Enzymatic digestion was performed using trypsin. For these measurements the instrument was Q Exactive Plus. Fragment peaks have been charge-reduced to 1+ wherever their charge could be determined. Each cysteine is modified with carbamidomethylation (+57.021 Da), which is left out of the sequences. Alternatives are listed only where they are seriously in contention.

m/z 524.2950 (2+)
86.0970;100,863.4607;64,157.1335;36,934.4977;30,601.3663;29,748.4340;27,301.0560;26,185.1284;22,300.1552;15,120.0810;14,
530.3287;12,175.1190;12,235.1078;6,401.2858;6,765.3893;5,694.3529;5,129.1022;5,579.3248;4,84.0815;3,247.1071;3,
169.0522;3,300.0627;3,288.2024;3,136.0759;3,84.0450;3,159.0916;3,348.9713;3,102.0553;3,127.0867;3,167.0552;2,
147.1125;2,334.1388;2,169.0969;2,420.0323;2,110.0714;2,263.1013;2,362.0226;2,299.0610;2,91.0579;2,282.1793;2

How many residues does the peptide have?
9 residues long.

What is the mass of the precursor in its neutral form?
1046.575 Da, calculated as (m/z − 1.00728) × 2.

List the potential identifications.
1. LADFAELLR | very high, 99%

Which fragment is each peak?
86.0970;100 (imm L/I),863.4607;64 (y7),157.1335;36 (a2),934.4977;30 (y8),601.3663;29 (y5),748.4340;27 (y6),301.0560;26 (?),185.1284;22 (b2),300.1552;15 (b3),120.0810;14 (imm F),
530.3287;12 (y4),175.1190;12 (y1),235.1078;6 (internal DF-CO),401.2858;6 (y3),765.3893;5 (?),694.3529;5 (?),129.1022;5 (?),579.3248;4 (?),84.0815;3 (?),247.1071;3 (?),
169.0522;3 (?),300.0627;3 (?),288.2024;3 (y2),136.0759;3 (?),84.0450;3 (imm E-H2O),159.0916;3 (?),348.9713;3 (?),102.0553;3 (imm E),127.0867;3 (?),167.0552;2 (?),
147.1125;2 (?),334.1388;2 (internal ADF),169.0969;2 (?),420.0323;2 (?),110.0714;2 (?),263.1013;2 (internal DF),362.0226;2 (?),299.0610;2 (?),91.0579;2 (?),282.1793;2 (?)

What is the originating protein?
tRNA-2-methylthio-N(6)-dimethylallyladenosine synthase (miaB, Q51470), residues 215 to 223.